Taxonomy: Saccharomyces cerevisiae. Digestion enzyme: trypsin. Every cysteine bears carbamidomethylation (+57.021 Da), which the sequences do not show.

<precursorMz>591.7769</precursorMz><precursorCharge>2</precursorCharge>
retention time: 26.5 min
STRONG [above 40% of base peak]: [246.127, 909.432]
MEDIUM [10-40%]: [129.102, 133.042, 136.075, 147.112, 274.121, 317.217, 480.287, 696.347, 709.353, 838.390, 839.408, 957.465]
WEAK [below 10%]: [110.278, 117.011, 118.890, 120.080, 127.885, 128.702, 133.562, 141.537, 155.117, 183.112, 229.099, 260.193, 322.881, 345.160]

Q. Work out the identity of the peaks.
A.
y1-H2O	129.10
a1	133.04
Y immonium	136.08
y1	147.11
a2	246.13
y2	260.19
b2	274.12
y3	317.22
b3	345.16
y4	480.29
y6	709.35
y7	838.39
y8	909.43

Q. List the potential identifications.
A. CLAENDYGIK - 0.99

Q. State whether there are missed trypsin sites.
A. It has none.

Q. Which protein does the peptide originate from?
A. Pyridoxal 5'-phosphate synthase subunit SNO1 (SNO1, Q03144), residues 35 to 44.